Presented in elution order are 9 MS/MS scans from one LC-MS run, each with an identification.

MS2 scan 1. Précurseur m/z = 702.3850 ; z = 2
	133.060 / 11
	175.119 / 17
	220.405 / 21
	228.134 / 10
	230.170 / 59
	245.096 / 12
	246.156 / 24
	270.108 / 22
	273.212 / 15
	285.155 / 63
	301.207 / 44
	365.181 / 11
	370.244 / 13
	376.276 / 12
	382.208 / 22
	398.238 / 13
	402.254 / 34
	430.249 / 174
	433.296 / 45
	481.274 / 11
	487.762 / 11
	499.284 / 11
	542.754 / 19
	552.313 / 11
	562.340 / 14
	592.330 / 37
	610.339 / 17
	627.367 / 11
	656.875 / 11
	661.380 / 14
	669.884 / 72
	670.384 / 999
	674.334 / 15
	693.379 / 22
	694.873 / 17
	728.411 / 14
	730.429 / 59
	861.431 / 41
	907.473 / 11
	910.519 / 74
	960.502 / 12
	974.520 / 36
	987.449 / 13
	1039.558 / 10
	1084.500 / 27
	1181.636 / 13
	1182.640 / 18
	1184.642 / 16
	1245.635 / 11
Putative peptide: [TMT6plex]-AEPM[Oxidation]PAEGK[TMT6plex] (99%)
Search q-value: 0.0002
Fragment assignments:
m/z 376.28: y1 +K[TMT6plex]
m/z 433.30: y2 +G
m/z 562.34: y3 +E
m/z 730.43: y5 +PA
m/z 974.52: y7 +PM[Oxidation]
m/z 487.76: y7^2+
m/z 301.21: b1 +[TMT6plex]-A
m/z 430.25: b2 +E
m/z 674.33: b4 +PM[Oxidation]
m/z 910.52: y7-CH4SO
m/z 1039.56: y8-CH4SO
m/z 610.34: b4-CH4SO
m/z 907.47: b7-CH4SO
m/z 273.21: a1
m/z 402.25: a2
m/z 670.38: prec-CH4SO^2+
m/z 693.38: prec-H2O^2+
m/z 230.17: cleaved tag

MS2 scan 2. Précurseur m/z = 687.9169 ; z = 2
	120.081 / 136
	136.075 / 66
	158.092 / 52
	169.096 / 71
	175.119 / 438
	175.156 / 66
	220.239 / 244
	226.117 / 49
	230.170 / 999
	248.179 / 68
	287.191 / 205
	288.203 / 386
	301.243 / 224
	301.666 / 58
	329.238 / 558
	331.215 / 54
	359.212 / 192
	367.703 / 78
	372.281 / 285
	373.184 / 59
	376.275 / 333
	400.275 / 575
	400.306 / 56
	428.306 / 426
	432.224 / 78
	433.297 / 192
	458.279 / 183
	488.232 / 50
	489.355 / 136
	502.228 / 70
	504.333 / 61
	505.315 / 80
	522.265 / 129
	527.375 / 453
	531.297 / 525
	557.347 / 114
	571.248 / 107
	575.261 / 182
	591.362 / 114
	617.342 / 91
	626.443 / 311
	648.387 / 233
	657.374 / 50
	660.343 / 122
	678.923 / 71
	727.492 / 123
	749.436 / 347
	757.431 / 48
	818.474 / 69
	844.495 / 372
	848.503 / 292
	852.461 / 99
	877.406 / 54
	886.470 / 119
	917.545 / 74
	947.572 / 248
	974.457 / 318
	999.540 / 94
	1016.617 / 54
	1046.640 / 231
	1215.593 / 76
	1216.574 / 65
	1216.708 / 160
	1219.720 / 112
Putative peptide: [TMT6plex]-EVVEAEIK[TMT6plex] (90%)
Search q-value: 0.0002
Fragment assignments:
m/z 376.28: y1 +K[TMT6plex]
m/z 489.36: y2 +I
m/z 818.47: y5 +EAE
m/z 917.55: y6 +V
m/z 1016.62: y7 +V
m/z 359.21: b1 +[TMT6plex]-E
m/z 458.28: b2 +V
m/z 557.35: b3 +V
m/z 757.43: b5 +EA
m/z 886.47: b6 +E
m/z 999.54: b7 +I
m/z 331.22: a1
m/z 230.17: cleaved tag
Probable co-eluting peptide: [TMT6plex]-VVVVTGSAGK[TMT6plex], charge 2, m/z 687.94; its peaks: b2 428.31, y2 433.30, y3 504.33, b3 527.38, y4 591.36, b4 626.44, y5 648.39, b5 727.49, y6 749.44, y7 848.50, y8 947.57, y9 1046.64

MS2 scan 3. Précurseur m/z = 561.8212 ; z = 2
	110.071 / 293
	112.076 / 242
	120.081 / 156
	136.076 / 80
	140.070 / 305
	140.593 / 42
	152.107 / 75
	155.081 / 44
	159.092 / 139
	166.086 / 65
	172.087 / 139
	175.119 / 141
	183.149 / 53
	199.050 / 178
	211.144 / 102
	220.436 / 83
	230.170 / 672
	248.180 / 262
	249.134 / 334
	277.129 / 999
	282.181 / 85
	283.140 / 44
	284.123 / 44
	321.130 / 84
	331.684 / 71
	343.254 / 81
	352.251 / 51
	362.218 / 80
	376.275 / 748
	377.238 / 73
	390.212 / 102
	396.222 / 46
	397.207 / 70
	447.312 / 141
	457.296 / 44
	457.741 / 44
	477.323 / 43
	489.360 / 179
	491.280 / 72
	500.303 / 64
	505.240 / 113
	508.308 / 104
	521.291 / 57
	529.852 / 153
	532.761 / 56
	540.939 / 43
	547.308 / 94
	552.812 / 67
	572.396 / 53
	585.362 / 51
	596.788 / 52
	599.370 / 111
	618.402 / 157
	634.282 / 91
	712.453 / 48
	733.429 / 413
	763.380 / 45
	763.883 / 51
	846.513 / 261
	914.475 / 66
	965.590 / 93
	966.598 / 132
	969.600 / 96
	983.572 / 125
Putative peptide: [Acetyl]-PHLDELK[TMT6plex] (99%)
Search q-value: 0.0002
Fragment assignments:
m/z 376.28: y1 +K[TMT6plex]
m/z 489.36: y2 +L
m/z 618.40: y3 +E
m/z 733.43: y4 +D
m/z 846.51: y5 +L
m/z 983.57: y6 +H
m/z 140.07: b1 +[Acetyl]-P
m/z 277.13: b2 +H
m/z 390.21: b3 +L
m/z 505.24: b4 +D
m/z 634.28: b5 +E
m/z 112.08: a1
m/z 249.13: a2
m/z 362.22: a3
m/z 552.81: prec-H2O^2+
m/z 110.07: imm. H
m/z 230.17: cleaved tag

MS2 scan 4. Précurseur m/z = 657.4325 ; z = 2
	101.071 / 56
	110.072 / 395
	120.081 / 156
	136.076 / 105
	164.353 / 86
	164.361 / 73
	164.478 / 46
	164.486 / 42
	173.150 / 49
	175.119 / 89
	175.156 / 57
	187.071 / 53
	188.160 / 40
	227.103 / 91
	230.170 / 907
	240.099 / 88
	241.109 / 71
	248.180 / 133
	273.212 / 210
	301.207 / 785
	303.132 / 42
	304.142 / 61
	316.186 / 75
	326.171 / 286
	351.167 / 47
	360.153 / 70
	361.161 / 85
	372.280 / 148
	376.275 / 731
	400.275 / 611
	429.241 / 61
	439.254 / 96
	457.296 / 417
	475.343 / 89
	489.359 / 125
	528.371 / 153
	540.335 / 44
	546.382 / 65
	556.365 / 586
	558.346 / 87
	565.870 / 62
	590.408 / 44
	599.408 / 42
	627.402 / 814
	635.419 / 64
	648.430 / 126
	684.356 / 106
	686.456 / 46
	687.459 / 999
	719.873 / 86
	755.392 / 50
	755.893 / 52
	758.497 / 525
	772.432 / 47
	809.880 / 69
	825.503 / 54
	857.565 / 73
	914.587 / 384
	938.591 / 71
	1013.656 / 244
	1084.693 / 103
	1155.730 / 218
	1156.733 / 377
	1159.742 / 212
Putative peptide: [TMT6plex]-AVGVAPTLK[TMT6plex] (99%)
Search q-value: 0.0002
Fragment assignments:
m/z 376.28: y1 +K[TMT6plex]
m/z 489.36: y2 +L
m/z 590.41: y3 +T
m/z 687.46: y4 +P
m/z 758.50: y5 +A
m/z 857.57: y6 +V
m/z 914.59: y7 +G
m/z 1013.66: y8 +V
m/z 301.21: b1 +[TMT6plex]-A
m/z 400.28: b2 +V
m/z 457.30: b3 +G
m/z 556.37: b4 +V
m/z 627.40: b5 +A
m/z 825.50: b7 +PT
m/z 938.59: b8 +L
m/z 273.21: a1
m/z 372.28: a2
m/z 528.37: a4
m/z 599.41: a5
m/z 648.43: prec-H2O^2+
m/z 230.17: cleaved tag

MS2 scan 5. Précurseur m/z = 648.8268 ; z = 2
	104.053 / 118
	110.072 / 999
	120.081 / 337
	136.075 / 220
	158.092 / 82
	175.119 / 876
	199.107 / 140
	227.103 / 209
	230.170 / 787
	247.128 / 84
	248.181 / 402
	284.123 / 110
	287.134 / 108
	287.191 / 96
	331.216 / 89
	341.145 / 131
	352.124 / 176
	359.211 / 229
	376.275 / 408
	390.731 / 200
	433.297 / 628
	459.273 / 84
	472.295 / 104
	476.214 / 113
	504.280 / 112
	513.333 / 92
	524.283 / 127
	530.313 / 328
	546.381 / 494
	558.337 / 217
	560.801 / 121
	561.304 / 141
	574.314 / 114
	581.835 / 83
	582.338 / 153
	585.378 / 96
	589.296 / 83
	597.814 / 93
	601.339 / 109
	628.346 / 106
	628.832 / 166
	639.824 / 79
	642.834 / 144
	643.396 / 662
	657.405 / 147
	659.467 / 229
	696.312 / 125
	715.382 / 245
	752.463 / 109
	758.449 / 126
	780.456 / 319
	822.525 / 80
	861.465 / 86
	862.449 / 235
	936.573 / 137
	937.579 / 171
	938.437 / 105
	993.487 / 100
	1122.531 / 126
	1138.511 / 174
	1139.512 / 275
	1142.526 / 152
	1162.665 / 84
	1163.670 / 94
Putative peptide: [TMT6plex]-ELENFMER (99%)
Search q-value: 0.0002
Fragment assignments:
m/z 175.12: y1 +R
m/z 696.31: y5
m/z 938.44: y7 +LE
m/z 359.21: b1 +[TMT6plex]-E
m/z 472.30: b2 +L
m/z 601.34: b3 +E
m/z 715.38: b4 +N
m/z 862.45: b5 +F
m/z 993.49: b6 +M
m/z 1122.53: b7 +E
m/z 158.09: y1-NH3
m/z 287.13: y2-NH3
m/z 331.22: a1
m/z 639.82: prec-H2O^2+
m/z 104.05: imm. M
m/z 120.08: imm. F
m/z 230.17: cleaved tag
Probable co-eluting peptide: [TMT6plex]-QTALHPEGGYLLGK[TMT6plex], charge 3, m/z 648.04; its peaks: y1 376.28, y2 433.30, b2 459.27, b3 530.31, y3 546.38, b4 643.40, y4 659.47, b5 780.46, y5 822.53, y7 936.57, y9 1162.67

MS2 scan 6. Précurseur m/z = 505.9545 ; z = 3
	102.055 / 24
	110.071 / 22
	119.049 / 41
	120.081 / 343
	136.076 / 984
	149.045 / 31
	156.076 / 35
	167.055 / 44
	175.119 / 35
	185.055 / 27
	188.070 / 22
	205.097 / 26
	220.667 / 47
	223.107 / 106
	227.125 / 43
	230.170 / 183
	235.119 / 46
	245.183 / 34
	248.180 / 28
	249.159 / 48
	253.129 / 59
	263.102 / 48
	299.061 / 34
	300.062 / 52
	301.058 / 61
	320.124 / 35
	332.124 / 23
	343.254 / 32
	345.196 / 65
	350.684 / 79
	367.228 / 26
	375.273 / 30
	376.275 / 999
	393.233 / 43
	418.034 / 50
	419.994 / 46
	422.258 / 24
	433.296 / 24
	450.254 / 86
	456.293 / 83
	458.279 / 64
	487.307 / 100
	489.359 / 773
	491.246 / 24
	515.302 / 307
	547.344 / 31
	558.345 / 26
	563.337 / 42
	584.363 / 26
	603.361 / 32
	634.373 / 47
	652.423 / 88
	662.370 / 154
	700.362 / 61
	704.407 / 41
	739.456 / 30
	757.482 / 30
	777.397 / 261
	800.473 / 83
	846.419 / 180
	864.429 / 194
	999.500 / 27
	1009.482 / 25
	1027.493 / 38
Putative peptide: [TMT6plex]-DLGFDSYLK[TMT6plex] (99%)
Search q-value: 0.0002
Fragment assignments:
m/z 376.28: y1 +K[TMT6plex]
m/z 489.36: y2 +L
m/z 245.18: y2^2+
m/z 652.42: y3 +Y
m/z 739.46: y4 +S
m/z 345.20: b1 +[TMT6plex]-D
m/z 458.28: b2 +L
m/z 515.30: b3 +G
m/z 662.37: b4 +F
m/z 777.40: b5 +D
m/z 864.43: b6 +S
m/z 1027.49: b7 +Y
m/z 846.42: b6-H2O
m/z 1009.48: b7-H2O
m/z 487.31: a3
m/z 634.37: a4
m/z 999.50: a7
m/z 205.10: internal GF
m/z 263.10: internal FD
m/z 320.12: internal GFD
m/z 120.08: imm. F
m/z 136.08: imm. Y
m/z 230.17: cleaved tag

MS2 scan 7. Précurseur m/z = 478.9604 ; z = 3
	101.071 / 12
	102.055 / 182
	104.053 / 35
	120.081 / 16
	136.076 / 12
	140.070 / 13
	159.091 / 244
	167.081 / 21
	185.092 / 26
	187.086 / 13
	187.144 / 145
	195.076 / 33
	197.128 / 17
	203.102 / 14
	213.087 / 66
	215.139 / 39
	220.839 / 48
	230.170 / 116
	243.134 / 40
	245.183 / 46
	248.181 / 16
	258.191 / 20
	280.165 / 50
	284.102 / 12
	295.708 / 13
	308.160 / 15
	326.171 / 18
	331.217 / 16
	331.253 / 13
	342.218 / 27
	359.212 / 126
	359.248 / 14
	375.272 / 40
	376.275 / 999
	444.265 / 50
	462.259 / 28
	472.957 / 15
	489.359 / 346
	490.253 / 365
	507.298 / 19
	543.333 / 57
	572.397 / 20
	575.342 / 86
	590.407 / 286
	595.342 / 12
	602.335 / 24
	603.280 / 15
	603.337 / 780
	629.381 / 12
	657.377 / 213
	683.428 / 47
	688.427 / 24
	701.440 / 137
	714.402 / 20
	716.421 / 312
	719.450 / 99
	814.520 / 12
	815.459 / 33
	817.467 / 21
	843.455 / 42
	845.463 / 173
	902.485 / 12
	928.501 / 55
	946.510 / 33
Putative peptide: [TMT6plex]-EMLLETLK[TMT6plex] (99%)
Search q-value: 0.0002
Fragment assignments:
m/z 376.28: y1 +K[TMT6plex]
m/z 489.36: y2 +L
m/z 245.18: y2^2+
m/z 590.41: y3 +T
m/z 295.71: y3^2+
m/z 719.45: y4 +E
m/z 359.21: b1 +[TMT6plex]-E
m/z 490.25: b2 +M
m/z 603.34: b3 +L
m/z 716.42: b4 +L
m/z 845.46: b5 +E
m/z 946.51: b6 +T
m/z 359.25: y1-NH3
m/z 572.40: y3-H2O
m/z 701.44: y4-H2O
m/z 814.52: y5-H2O
m/z 928.50: b6-H2O
m/z 331.22: a1
m/z 462.26: a2
m/z 575.34: a3
m/z 688.43: a4
m/z 817.47: a5
m/z 472.96: prec-H2O^3+
m/z 187.14: internal TL-CO
m/z 197.13: internal TL-H2O
m/z 215.14: internal TL
m/z 243.13: internal LE
m/z 102.06: imm. E
m/z 104.05: imm. M
m/z 230.17: cleaved tag

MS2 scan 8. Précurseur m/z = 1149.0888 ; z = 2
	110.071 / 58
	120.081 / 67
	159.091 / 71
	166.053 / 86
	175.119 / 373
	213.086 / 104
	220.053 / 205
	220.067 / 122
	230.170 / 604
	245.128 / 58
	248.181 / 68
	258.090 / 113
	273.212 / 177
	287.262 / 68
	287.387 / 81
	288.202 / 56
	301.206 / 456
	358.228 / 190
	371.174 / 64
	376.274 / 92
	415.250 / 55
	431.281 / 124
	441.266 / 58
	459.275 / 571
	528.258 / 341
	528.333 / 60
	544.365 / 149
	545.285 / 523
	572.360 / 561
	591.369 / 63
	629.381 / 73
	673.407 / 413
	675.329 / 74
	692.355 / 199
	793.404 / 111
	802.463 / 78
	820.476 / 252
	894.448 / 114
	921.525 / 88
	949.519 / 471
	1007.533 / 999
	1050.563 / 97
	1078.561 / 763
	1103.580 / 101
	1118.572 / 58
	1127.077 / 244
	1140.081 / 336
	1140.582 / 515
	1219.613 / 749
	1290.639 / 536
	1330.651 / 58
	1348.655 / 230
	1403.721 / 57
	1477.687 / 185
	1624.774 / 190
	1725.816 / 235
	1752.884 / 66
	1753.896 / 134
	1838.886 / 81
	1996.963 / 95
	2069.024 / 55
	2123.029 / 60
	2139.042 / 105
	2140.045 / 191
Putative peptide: [TMT6plex]-AGTLTFEEPDLTTFPC[Carbamidomethyl]LR (99%)
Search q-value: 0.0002
Fragment assignments:
m/z 175.12: y1 +R
m/z 288.20: y2 +L
m/z 545.29: y4 +PC[Carbamidomethyl]
m/z 692.36: y5 +F
m/z 793.40: y6 +T
m/z 894.45: y7 +T
m/z 1007.53: y8 +L
m/z 1219.61: y10 +PD
m/z 1348.66: y11 +E
m/z 1477.69: y12 +E
m/z 1624.77: y13 +F
m/z 1725.82: y14 +T
m/z 1838.89: y15 +L
m/z 1996.96: y17 +GT
m/z 301.21: b1 +[TMT6plex]-A
m/z 358.23: b2 +G
m/z 459.28: b3 +T
m/z 572.36: b4 +L
m/z 673.41: b5 +T
m/z 820.48: b6 +F
m/z 949.52: b7 +E
m/z 1078.56: b8 +E
m/z 1290.64: b10 +PD
m/z 1403.72: b11 +L
m/z 1752.88: b14 +TTF
m/z 528.26: y4-NH3
m/z 675.33: y5-NH3
m/z 1330.65: y11-H2O
m/z 441.27: b3-H2O
m/z 802.46: b6-H2O
m/z 273.21: a1
m/z 431.28: a3
m/z 544.37: a4
m/z 921.53: a7
m/z 1050.56: a8
m/z 1140.08: prec-H2O^2+
m/z 1140.58: prec-NH3^2+
m/z 213.09: internal PD
m/z 245.13: internal FP
m/z 258.09: internal PC[Carbamidomethyl]
m/z 371.17: internal PC[Carbamidomethyl]L
m/z 120.08: imm. F
m/z 230.17: cleaved tag
m/z 1753.90: b14 isotope

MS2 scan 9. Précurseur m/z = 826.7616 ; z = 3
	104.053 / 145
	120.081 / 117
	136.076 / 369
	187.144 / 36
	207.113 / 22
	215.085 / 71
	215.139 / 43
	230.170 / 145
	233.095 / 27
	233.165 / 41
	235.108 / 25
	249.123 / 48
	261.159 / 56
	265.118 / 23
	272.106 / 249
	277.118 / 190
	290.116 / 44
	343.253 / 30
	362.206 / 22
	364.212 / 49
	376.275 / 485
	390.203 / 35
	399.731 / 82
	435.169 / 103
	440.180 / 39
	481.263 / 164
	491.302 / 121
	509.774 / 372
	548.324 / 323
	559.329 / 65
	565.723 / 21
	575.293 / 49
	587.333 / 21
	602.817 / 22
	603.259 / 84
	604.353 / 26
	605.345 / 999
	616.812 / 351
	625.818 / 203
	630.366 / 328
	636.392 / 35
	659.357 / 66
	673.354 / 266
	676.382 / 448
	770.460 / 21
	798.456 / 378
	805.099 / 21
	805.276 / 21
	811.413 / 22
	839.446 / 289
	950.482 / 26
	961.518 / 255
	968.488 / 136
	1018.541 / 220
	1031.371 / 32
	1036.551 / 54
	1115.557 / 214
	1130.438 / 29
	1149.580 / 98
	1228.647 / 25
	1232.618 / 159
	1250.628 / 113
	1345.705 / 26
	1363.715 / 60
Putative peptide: [TMT6plex]-ISEAPAYGMTIFEYAGGDK[TMT6plex] (99%)
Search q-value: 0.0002
Fragment assignments:
m/z 376.28: y1 +K[TMT6plex]
m/z 491.30: y2 +D
m/z 548.32: y3 +G
m/z 605.35: y4 +G
m/z 676.38: y5 +A
m/z 839.45: y6 +Y
m/z 968.49: y7 +E
m/z 1115.56: y8 +F
m/z 1228.65: y9 +I
m/z 343.25: b1 +[TMT6plex]-I
m/z 559.33: b3 +SE
m/z 630.37: b4 +A
m/z 798.46: b6 +PA
m/z 961.52: b7 +Y
m/z 1018.54: b8 +G
m/z 1149.58: b9 +M
m/z 1250.63: b10 +T
m/z 1363.72: b11 +I
m/z 587.33: y4-H2O
m/z 659.36: y5-NH3
m/z 950.48: y7-H2O
m/z 1232.62: b10-H2O
m/z 1345.71: b11-H2O
m/z 770.46: a6
m/z 187.14: internal TI-CO
m/z 207.11: internal AY-CO
m/z 215.09: internal MT-H2O
m/z 215.14: internal TI
m/z 233.10: internal MT
m/z 233.17: internal IF-CO
m/z 235.11: internal AY
m/z 249.12: internal FE-CO
m/z 261.16: internal IF
m/z 272.11: internal GMT-H2O
m/z 277.12: internal FE
m/z 290.12: internal GMT
m/z 362.21: internal TIF
m/z 390.20: internal IFE
m/z 440.18: internal FEY
m/z 104.05: imm. M
m/z 120.08: imm. F
m/z 136.08: imm. Y
m/z 230.17: cleaved tag

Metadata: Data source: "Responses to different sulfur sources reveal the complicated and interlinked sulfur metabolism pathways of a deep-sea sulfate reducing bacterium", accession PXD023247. Sample: Oceanidesulfovibrio marinus. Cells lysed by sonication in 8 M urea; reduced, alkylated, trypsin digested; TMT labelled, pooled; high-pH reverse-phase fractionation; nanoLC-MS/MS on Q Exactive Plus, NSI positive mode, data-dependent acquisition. Digestion was done with trypsin. Fragmentation by HCD; spectra measured on Q Exactive Plus.